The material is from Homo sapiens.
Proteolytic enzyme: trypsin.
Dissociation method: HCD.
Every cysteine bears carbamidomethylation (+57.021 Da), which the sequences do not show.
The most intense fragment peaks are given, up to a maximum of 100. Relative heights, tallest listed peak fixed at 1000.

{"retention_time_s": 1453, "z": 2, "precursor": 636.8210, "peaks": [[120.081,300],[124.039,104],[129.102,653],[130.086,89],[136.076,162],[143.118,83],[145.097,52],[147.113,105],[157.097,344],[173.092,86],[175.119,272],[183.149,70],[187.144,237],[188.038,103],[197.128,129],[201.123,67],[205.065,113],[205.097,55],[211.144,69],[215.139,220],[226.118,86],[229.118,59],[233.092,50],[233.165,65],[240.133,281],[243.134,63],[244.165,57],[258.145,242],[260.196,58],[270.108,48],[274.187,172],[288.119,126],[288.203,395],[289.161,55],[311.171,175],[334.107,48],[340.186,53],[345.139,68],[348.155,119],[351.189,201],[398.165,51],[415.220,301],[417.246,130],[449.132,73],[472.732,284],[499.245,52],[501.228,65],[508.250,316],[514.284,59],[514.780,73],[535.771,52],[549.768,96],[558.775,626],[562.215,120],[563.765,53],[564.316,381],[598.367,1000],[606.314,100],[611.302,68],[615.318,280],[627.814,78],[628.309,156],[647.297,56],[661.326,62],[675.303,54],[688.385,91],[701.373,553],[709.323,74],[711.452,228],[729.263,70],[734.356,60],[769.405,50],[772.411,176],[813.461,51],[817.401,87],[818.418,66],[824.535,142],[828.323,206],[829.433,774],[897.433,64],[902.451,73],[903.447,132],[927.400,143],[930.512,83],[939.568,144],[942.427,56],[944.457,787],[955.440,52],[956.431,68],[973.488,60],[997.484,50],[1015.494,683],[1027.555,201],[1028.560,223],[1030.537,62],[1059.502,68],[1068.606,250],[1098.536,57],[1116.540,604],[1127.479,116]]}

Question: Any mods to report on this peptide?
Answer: Yes, namely carbamylation on the N-terminus.

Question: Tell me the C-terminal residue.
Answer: Arginine, symbol R.

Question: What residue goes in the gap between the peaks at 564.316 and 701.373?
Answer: The match is histidine (H): gap 137.057, residue mass 137.059.

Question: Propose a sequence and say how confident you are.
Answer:
1) [Carbamyl]-ITADGAHFELR | 99%

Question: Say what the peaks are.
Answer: {"120.081": "immonium F", "129.102": "a1+", "145.097": "int. TA-CO", "157.097": "b1+", "173.092": "int. TA", "175.119": "y1+", "215.139": "int. EL-CO", "240.133": "b2-H2O+", "243.134": "int. EL", "258.145": "b2+", "270.108": "int. TAD-H2O", "288.119": "int. TAD", "288.203": "y2+", "311.171": "b3-H2O+", "345.139": "int. TADG", "351.189": "y5++", "415.220": "y7++", "417.246": "y3+", "472.732": "y8++", "499.245": "y9-H2O++", "501.228": "b5+", "508.250": "y9++", "549.768": "b10++", "558.775": "y10++", "564.316": "y4+", "627.814": "p-H2O++", "628.309": "p-NH3++", "701.373": "y5+", "709.323": "b7+", "772.411": "y6+", "829.433": "y7+", "944.457": "y8+", "997.484": "y9-H2O+", "1015.494": "y9+", "1116.540": "y10+"}

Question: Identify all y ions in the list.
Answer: y1, y2, y3, y4, y5, y6, y7, y8, y9 and y10.